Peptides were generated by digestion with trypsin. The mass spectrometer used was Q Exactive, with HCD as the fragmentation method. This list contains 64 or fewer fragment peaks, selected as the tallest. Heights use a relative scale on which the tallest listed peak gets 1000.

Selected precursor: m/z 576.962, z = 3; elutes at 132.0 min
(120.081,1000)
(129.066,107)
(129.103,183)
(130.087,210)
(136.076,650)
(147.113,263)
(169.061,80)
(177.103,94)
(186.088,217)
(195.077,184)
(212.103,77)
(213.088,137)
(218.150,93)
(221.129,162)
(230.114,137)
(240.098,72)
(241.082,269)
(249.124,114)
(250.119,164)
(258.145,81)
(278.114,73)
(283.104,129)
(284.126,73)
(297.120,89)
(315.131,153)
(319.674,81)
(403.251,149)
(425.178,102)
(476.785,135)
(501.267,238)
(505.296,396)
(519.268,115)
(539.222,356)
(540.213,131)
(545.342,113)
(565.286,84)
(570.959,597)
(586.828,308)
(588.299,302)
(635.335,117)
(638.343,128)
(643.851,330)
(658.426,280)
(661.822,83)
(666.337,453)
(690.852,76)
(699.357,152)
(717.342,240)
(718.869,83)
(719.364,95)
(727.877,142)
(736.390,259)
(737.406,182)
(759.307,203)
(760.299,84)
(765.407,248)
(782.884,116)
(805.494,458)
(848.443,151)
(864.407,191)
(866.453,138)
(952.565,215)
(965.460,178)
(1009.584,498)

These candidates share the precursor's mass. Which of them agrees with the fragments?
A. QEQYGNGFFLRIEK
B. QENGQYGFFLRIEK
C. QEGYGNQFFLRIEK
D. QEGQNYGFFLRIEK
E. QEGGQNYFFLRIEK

D, i.e. QEGQNYGFFLRIEK.

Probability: 99%
Assignments:
120.081  immonium F
129.103  y1-H2O
130.087  y1-NH3
136.076  immonium Y
147.113  y1
186.088  int(GQ)
230.114  a2
240.098  b2-H2O
241.082  b2-NH3
250.119  int(NY-CO)
258.145  y2-H2O
278.114  int(NY)
297.120  b3-H2O
315.131  b3
403.251  y6 2+
425.178  b4-H2O
476.785  y7 2+
505.296  y8 2+
539.222  b5-H2O
545.342  y4
570.959  precursor-H2O 3+
586.828  y9 2+
635.335  y10-NH3 2+
643.851  y10 2+
658.426  y5
661.822  b11-H2O 2+
727.877  y12-NH3 2+
736.390  y12 2+
759.307  b7-H2O
782.884  b13-H2O 2+
805.494  y6
952.565  y7
1009.584  y8
Likely interfering peptide: SRGFAFVTFESPADAK/3 at m/z 577.29, with y2 218.150, y5 501.267, b5 519.268, y6 588.299, b6 666.337, y7 717.342, b7 765.407, y8 864.407, b8 866.453, y9 965.460